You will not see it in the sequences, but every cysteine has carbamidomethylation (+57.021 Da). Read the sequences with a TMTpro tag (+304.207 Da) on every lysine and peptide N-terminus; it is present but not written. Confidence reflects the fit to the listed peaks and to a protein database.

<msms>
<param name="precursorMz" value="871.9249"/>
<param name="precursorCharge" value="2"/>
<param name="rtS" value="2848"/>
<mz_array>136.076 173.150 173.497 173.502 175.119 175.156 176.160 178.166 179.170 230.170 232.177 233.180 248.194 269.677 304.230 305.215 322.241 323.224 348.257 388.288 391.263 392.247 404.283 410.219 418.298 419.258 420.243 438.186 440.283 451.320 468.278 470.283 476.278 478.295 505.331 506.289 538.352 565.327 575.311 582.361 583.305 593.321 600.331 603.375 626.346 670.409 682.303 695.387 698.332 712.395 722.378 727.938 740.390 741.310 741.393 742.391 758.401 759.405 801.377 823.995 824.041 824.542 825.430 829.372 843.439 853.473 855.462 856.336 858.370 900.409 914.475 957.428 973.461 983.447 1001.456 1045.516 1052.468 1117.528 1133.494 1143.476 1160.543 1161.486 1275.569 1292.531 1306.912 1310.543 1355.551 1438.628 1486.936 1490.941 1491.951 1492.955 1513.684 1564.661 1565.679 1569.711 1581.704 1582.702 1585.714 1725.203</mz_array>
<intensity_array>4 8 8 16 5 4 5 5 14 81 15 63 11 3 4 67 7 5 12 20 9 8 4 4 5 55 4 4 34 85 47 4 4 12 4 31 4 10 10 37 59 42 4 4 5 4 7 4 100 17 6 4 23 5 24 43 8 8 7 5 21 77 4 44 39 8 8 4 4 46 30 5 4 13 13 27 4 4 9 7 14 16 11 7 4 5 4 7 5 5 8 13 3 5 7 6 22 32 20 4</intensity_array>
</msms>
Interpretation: YDDMATCMK
Confidence: 99%
PTMs: only the fixed ones; Theoretical neutral mass: 1741.8334 Da; Precursor error: +1.0 ppm; Explained intensity: 46%; Backbone bonds with an ion: 8 of 8; Stretches of unproven order: none
Ions assigned: {"136.076": "immonium Y", "305.215": "intact tag", "440.283": "a1", "451.320": "y1", "468.278": "b1", "582.361": "y2", "583.305": "b2", "698.332": "b3", "742.391": "y3", "801.377": "a4", "825.430": "y4-H2O", "829.372": "b4", "843.439": "y4", "900.409": "b5", "914.475": "y5", "973.461": "a6", "983.447": "b6-H2O", "1001.456": "b6", "1045.516": "y6", "1133.494": "a7", "1143.476": "b7-H2O", "1160.543": "y7", "1161.486": "b7", "1275.569": "y8", "1292.531": "b8"}

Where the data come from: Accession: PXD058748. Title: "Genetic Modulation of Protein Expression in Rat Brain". The sample was prepared from Rattus norvegicus. Experimental condition: material: whole brain. Protein cleavage by trypsin. Peptides were fragmented with HCD and the spectra were recorded on Orbitrap Fusion.